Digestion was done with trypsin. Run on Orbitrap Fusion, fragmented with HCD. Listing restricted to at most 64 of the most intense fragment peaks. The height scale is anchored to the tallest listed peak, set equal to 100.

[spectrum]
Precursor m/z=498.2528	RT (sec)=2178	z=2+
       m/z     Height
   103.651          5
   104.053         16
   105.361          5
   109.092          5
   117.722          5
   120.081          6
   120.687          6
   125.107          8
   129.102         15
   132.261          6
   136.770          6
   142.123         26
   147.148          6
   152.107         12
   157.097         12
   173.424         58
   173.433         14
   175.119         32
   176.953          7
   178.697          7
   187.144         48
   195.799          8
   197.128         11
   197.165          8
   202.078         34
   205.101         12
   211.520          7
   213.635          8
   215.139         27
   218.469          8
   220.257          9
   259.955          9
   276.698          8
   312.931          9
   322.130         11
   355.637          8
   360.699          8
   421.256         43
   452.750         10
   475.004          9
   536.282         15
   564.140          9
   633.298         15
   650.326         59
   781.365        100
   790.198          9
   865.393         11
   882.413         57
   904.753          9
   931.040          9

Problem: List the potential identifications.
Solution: LTMNDFVR
Posterior probability: 99%
Not ruled out: none close

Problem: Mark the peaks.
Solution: 104.053 = immonium M, 120.081 = immonium F, 175.119 = y1, 187.144 = a2, 197.128 = b2-H2O, 215.139 = b2, 421.256 = y3, 536.282 = y4, 633.298 = y5-NH3, 650.326 = y5, 781.365 = y6, 865.393 = y7-NH3, 882.413 = y7

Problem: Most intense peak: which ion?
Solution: m/z 781.365 is labelled y6, which refers to the last 6 residues (MNDFVR), charge 1+.

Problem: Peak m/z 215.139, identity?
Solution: What appears at m/z 215.139 is b2, namely the first 2 residues (LT), charge 1+.